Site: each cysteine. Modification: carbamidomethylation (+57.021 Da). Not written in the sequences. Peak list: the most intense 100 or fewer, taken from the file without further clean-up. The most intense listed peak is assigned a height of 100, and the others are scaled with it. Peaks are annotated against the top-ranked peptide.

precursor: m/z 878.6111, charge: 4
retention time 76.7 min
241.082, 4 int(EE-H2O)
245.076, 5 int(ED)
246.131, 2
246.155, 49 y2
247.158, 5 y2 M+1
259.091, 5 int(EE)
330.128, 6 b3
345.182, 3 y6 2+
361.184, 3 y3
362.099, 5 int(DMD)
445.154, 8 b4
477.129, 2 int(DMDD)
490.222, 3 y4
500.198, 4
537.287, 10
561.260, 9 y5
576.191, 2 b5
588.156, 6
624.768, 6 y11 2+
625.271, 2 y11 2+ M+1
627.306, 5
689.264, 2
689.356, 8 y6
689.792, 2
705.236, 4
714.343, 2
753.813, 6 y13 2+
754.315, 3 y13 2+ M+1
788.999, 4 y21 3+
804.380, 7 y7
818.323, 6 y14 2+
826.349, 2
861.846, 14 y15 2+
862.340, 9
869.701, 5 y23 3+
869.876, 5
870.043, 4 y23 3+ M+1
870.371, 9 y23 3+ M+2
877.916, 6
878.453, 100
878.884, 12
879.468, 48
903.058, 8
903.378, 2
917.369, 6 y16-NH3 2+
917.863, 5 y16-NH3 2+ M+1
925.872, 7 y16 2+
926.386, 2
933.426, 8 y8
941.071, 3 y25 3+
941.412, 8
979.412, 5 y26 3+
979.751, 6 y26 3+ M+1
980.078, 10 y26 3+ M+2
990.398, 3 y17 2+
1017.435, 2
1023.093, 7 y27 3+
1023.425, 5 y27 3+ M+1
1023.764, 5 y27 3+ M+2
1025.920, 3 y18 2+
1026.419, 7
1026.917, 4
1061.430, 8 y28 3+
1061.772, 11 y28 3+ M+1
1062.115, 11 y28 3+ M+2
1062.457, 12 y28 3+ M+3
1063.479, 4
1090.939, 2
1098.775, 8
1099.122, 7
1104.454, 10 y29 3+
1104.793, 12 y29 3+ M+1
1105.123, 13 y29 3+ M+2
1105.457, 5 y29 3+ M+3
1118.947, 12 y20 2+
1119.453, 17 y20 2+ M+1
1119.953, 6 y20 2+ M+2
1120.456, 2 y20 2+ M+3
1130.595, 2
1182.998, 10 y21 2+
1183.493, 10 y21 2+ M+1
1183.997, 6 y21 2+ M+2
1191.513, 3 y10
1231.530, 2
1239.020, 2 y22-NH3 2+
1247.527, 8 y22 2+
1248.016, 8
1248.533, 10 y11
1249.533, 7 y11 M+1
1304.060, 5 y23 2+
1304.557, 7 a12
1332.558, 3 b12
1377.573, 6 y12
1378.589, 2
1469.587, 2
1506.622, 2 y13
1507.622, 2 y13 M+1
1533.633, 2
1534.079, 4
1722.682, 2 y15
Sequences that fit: {"AEEDMDDVLEKGEAEQSEEEGEEEDKAEDAR": "99%"}
Modified residues: none
Calculated monoisotopic mass: 3510.4224 Da
Mass error: -2.0 ppm
Intensity explained: 60%
Backbone bonds with an ion: 26 of 30
Protein match: Microtubule-associated protein 1B (Map1b, P14873)

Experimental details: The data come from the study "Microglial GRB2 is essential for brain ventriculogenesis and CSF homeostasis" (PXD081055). Sampled organism(s): Mus musculus. Sample conditions: material: whole brain; genotype: wild type (Grb2 fl/fl control). Protease: trypsin. Fragmentation: HCD; instrument: Q Exactive Plus.